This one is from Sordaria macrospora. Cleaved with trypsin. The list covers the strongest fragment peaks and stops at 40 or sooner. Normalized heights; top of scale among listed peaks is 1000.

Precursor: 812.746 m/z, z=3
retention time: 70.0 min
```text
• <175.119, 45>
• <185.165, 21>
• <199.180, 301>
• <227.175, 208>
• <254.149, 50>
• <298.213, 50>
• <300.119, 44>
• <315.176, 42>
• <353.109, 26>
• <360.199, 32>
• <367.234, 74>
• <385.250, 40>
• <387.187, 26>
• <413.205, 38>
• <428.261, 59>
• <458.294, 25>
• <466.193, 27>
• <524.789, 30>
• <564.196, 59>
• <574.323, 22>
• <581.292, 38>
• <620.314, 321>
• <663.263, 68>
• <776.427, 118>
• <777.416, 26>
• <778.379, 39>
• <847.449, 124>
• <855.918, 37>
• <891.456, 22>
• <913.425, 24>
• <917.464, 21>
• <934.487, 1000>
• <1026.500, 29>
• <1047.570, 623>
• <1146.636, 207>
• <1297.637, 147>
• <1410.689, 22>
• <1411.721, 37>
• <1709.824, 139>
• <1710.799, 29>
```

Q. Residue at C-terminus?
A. Arginine (R).

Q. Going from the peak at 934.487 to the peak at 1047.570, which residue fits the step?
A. Spacing 113.083 -> leucine or isoleucine (L/I), residue mass 113.084.

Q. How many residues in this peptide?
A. 22 residues long.

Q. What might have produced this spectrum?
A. IIASIDNPSDIC[Trioxidation]VISARPYGQR
P(correct): 85%

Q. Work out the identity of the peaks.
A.
175.119 → y1
199.180 → a2
227.175 → b2
298.213 → b3
300.119 → internal-PSD
315.176 → internal-SAR
360.199 → y3
367.234 → b4-H2O
385.250 → b4
387.187 → internal-ASID
413.205 → internal-PSDI
428.261 → internal-ISAR
564.196 → internal-PSDIC[Trioxidation]
620.314 → y5
663.263 → internal-PSDIC[Trioxidation]V
847.449 → y7
917.464 → y8-NH3
934.487 → y8
1026.500 → b10
1047.570 → y9
1146.636 → y10
1297.637 → y11
1709.824 → y15

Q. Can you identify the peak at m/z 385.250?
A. Assignment for m/z 385.250: b4, i.e. the first 4 residues (IIAS), charge 1+.